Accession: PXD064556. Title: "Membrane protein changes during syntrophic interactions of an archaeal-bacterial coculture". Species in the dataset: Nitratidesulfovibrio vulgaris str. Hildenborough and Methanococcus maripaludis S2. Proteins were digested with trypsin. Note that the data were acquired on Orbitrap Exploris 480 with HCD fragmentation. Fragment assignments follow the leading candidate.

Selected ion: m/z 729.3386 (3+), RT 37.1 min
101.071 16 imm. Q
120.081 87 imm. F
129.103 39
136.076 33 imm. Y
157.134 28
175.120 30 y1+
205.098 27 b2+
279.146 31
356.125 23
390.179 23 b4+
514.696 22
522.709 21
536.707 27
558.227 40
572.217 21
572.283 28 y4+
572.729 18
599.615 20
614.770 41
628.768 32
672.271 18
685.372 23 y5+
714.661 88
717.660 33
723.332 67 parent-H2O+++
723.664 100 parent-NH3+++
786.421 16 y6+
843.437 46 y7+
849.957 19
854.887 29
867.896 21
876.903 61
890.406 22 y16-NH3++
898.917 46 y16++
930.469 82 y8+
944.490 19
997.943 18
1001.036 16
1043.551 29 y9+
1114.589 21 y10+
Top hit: FGGQPGEYPTALSGTIFYSR + a calcium ion in place of two protons (+37.947 Da) (site open)
Conf.: high, 90%
Other contenders: none found